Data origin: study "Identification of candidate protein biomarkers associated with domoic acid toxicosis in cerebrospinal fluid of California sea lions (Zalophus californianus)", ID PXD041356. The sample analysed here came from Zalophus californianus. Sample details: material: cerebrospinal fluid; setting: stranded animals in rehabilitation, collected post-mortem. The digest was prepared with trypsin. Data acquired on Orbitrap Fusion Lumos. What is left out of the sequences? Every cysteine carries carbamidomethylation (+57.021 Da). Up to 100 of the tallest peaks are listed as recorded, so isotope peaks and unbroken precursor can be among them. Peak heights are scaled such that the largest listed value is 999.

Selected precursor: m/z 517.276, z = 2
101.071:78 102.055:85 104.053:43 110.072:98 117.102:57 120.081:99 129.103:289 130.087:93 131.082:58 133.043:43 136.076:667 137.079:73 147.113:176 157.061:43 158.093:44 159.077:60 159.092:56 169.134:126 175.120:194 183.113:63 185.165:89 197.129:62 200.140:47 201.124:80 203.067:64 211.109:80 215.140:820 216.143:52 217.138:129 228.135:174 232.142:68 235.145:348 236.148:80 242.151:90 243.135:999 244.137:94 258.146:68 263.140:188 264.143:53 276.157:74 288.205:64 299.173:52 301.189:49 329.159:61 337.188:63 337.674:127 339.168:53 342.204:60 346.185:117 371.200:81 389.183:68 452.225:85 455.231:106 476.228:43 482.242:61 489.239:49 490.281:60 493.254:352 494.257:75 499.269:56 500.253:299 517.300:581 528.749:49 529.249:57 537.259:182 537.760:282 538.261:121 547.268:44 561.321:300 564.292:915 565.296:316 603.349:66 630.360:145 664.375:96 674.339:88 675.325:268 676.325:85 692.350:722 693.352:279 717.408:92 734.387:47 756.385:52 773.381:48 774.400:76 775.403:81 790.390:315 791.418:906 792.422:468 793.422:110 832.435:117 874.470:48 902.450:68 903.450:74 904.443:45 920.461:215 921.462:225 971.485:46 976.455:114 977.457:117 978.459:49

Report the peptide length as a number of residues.
Residues: 9.

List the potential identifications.
LEVQAFNGR 0.99

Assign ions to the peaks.
b2	243.135
y5	564.292
y7	791.418
a2	215.140
y6	692.350
y7 isotope	792.422
y4	493.254
y5 isotope	565.296
y6 isotope	693.352
y6-NH3	675.325
y8 isotope	921.462
y8	920.461
y1	175.120
internal-VQ	228.135
y3	346.185
y7 2nd isotope	793.422
imm(F)	120.081
b2 isotope	244.137
y8-NH3^2	452.225
y6-NH3 isotope	676.325
imm(E)	102.055
imm(Q)	101.071
y7-NH3	774.400
y4 isotope	494.257
y8-H2O isotope	903.450
y2	232.142
y8-H2O	902.450
y3-NH3	329.159
b3	342.204
a2 isotope	216.143
internal-VQA	299.173
internal-VQ-CO	200.140
y1-NH3	158.093
y5-NH3	547.268
y4-NH3	476.228